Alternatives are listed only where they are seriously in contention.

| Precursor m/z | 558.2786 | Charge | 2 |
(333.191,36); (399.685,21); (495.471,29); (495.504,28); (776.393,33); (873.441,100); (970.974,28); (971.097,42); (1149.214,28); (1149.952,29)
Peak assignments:
- 333.191: y_2+ +WK
- 776.393: y_6+
- 873.441: y_7+ +P
Match: QNPSQVEWK
Confidence: 90%
Modified residues: none
Precursor mass error: +1.7 ppm
Bonds covered: 3 of 8
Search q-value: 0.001
Protein match: Dual specificity phosphatase (SS50377_11212, V6LVH8)
Location: 558-566
Protein's organism: Spironucleus salmonicida
Neutral mass: 1114.543 Da

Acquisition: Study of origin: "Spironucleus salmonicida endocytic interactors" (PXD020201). Sampled organism(s): Spironucleus salmonicida. Recorded for this sample: extract: native anti-HA co-immunoprecipitation eluate. The peptides come from proteins digested with trypsin. The instrument used was Orbitrap Fusion Lumos.